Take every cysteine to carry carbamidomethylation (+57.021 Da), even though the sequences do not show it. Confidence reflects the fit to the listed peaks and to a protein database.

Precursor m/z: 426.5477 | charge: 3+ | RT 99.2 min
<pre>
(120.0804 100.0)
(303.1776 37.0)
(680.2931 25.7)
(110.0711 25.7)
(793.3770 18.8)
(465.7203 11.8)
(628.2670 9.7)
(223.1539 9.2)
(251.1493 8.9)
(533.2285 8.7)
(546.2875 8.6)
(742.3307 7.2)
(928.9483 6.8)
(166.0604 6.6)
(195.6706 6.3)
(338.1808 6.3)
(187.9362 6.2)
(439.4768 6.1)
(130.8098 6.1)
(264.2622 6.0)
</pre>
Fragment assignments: 303.18 y2; 533.23 y4; 680.29 y5; 793.38 y6; 465.72 y7++; 223.15 int HL-CO; 251.15 int HL; 338.18 int TVH; 110.07 imm. H; 120.08 imm. F
ID: FTVHLFDDQR
Confidence in the match: 99%
Alternatives: none
PTMs: none; Precursor mass error: +1.0 ppm; Intensity explained: 78%; Backbone bonds with an ion: 5 of 9; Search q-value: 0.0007; Protein: Ly6/PLAUR domain-containing protein 8 (Lypd8, Q9D7S0); Order not shown by the fragments: F1-V3, Q9-R10

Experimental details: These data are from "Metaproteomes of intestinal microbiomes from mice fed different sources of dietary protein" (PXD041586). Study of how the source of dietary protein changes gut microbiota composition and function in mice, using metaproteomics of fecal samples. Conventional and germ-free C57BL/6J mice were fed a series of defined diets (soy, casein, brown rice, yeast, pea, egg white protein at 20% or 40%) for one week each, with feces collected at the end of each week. Conditions of this sample: strain: C57BL/6J; material: feces; treatment: 20% casein protein diet. For digestion, trypsin was used. Peptides were fragmented with HCD and the spectra were recorded on Q Exactive HF.